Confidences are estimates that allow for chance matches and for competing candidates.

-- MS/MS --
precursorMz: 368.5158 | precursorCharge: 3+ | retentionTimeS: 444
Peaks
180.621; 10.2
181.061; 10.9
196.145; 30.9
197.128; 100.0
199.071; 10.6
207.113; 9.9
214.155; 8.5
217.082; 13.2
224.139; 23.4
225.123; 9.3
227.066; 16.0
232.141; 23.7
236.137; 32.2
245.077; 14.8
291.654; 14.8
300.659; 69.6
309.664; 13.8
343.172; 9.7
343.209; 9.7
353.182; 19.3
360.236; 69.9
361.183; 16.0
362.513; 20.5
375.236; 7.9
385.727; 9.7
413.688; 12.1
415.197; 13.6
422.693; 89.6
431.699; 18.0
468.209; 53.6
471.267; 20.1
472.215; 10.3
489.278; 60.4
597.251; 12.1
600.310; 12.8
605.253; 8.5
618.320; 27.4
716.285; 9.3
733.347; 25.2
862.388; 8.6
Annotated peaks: 360.236 [y3 +GRK], 180.621 [y3(2+)], 489.278 [y4 +E], 618.320 [y5 +E], 309.664 [y5(2+)], 733.347 [y6 +D], 862.388 [y7 +E], 431.699 [y7(2+)], 343.209 [y3-NH3], 471.267 [y4-H2O], 236.137 [y4-H2O(2+)], 600.310 [y5-H2O], 300.659 [y5-H2O(2+)], 422.693 [y7-H2O(2+)], 224.139 [b2-H2O], 225.123 [b2-NH3], 353.182 [b3-H2O], 468.209 [b4-H2O], 597.251 [b5-H2O], 214.155 [a2], 362.513 [precursor-H2O(3+)], 217.082 [ED-CO internal], 227.066 [ED-H2O internal], 245.077 [ED internal], 343.172 [EGR internal], 472.215 [EEGR internal]
Match: QLEDEEGRK - 99%
Modified residues: none; Formula: C44H74N14O19; Monoisotopic mass: 1102.5255 Da; Mass error: +0.1 ppm; Share of listed intensity explained: 71%; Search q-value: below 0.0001; Observed mass: 1102.526 Da

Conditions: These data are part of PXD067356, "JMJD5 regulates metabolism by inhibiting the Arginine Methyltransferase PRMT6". Organisms in this study: Homo sapiens and Mus musculus. Proteins were cut into peptides with trypsin. Mass spectrometer: Orbitrap Fusion Lumos. Fragmentation method: HCD.